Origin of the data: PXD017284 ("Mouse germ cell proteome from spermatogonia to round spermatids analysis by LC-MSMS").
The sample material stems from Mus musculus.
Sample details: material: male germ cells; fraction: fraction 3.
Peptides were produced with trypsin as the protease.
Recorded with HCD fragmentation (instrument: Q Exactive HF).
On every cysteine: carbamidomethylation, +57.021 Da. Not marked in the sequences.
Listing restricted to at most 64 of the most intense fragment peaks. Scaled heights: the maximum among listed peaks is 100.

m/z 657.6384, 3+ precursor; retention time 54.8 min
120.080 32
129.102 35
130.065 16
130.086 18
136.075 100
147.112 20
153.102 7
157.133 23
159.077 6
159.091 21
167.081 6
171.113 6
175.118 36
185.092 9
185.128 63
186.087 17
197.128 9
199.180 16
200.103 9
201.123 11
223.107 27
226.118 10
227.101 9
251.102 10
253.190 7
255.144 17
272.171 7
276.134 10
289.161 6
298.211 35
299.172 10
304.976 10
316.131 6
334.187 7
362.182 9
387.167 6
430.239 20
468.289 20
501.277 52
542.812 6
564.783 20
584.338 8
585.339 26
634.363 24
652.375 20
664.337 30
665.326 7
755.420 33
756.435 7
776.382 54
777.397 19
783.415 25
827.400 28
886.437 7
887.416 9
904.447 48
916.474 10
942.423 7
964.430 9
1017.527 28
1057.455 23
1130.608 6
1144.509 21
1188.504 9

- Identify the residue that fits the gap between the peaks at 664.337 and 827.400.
  The gap is 163.063, which matches tyrosine (Y), residue mass 163.063.

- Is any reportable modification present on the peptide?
  Yes. What should be reported: deamidation on N9.

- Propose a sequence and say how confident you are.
  RLPTPSMMN[Deamidated]DYYAASPR, very high, 99%

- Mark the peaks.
  136.075 = imm. Y, 175.118 = y1, 255.144 = y2-NH3, 272.171 = y2, 316.131 = internal-PSM, 430.239 = y4, 468.289 = b4, 501.277 = y5, 634.363 = b6-H2O, 652.375 = b6, 664.337 = y6, 755.420 = a7, 783.415 = b7, 827.400 = y7, 942.423 = y8, 1057.455 = y9, 1144.509 = b10, 1188.504 = y10

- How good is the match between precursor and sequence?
  We calculate m/z 657.6415, so the error is -4.7 ppm.

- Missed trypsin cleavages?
  Missed cleavages: 1; C-terminal to R1.

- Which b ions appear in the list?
  b4, b6, b7 and b10.